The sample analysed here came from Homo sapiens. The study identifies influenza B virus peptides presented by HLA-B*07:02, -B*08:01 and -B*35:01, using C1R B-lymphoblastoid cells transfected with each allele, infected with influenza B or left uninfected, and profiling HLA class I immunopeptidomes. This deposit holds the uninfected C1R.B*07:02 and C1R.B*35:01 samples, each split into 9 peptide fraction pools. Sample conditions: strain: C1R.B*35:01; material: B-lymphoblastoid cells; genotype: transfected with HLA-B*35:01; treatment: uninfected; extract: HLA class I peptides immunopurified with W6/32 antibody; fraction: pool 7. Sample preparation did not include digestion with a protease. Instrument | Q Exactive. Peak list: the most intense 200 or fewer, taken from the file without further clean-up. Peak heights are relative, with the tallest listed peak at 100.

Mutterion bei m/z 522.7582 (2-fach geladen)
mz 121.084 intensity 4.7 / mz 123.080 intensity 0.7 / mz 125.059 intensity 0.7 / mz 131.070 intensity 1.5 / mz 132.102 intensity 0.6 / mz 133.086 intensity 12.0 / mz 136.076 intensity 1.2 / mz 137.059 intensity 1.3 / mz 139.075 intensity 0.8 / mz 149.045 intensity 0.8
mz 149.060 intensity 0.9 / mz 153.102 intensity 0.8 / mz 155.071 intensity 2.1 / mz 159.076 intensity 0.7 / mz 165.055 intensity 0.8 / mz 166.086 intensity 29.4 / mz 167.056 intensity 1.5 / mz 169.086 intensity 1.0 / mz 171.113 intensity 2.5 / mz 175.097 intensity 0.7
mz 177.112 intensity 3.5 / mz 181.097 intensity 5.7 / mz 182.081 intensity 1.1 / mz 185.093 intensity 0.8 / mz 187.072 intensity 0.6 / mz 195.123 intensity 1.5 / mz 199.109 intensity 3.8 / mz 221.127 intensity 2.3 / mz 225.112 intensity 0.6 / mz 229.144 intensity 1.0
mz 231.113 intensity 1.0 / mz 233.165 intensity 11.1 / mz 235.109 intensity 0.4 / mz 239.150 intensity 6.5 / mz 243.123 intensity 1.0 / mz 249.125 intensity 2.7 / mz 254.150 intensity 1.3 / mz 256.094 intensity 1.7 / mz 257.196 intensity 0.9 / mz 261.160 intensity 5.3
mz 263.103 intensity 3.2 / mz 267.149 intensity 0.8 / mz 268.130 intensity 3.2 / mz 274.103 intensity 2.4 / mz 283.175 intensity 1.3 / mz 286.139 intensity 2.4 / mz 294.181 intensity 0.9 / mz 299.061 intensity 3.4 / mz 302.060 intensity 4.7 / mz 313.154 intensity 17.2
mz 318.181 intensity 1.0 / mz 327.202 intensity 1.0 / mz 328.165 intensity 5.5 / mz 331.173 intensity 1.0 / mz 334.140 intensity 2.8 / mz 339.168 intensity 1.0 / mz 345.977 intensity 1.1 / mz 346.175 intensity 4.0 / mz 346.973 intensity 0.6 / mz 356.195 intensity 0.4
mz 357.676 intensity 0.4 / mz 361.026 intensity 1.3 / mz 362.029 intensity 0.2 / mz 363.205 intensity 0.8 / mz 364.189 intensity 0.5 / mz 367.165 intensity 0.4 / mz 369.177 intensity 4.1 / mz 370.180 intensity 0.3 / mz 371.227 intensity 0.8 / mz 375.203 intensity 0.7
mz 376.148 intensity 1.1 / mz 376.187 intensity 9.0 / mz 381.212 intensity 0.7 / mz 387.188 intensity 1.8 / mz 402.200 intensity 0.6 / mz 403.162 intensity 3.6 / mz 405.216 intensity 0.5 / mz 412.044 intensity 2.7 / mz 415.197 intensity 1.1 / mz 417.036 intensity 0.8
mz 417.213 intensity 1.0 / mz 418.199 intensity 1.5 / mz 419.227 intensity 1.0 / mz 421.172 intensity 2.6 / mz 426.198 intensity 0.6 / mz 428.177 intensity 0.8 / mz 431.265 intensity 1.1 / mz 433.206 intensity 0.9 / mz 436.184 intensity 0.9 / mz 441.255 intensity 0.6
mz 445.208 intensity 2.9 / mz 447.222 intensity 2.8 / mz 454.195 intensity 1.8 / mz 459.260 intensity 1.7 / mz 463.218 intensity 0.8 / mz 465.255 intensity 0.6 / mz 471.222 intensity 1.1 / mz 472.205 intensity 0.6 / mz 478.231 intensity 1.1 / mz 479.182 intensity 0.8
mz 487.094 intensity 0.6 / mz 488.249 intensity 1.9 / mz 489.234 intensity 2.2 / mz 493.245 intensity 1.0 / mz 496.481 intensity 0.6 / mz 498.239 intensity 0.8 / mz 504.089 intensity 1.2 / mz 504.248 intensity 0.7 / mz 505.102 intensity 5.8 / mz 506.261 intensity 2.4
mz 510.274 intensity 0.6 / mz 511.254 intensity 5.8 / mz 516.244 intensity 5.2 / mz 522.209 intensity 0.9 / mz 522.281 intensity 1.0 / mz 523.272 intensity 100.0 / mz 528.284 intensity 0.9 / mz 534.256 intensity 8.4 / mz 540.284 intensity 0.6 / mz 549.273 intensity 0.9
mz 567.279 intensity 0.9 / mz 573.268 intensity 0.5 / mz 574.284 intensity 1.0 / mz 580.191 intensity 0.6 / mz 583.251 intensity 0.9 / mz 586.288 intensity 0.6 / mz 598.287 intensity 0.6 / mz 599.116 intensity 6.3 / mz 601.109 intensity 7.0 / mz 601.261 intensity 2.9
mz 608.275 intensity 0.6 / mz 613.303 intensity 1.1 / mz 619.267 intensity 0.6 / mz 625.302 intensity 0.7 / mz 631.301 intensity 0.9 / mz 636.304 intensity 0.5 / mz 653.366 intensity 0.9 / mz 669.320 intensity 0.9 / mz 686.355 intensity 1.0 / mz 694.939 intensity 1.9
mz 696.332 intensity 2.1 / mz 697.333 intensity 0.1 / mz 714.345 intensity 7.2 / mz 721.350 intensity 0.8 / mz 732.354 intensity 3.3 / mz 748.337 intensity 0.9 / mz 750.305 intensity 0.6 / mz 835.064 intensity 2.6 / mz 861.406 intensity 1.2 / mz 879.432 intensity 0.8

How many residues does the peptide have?
The peptide has 9 residues.

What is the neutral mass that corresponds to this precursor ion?
The neutral mass is 1043.502 Da, from (m/z − 1.00728) × 2.

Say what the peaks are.
166.086 y_1 +F, 313.154 y_2 +F, 511.254 y_4 +PT, 598.287 y_5 +S, 669.320 y_6 +A, 261.160 b_2 +LF, 376.187 b_3 +D, 447.222 b_4 +A, 534.256 b_5 +S, 631.301 b_6 +P, 732.354 b_7 +T, 879.432 b_8 +F, 493.245 y_4-18, 516.244 b_5-18, 613.303 b_6-18, 714.345 b_7-18, 861.406 b_8-18, 233.165 a_2, 419.227 a_4, 506.261 a_5, 256.094 int. DAS-18, 268.130 int. SPT-18, 274.103 int. DAS, 286.139 int. SPT, 328.165 int. PTF-18, 334.140 int. FDA, 346.175 int. PTF, 421.172 int. FDAS, 433.206 int. SPTF

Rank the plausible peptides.
LFDASPTFF, 99%

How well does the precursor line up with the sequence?
Theoretical m/z 522.7555; mass error +5.2 ppm.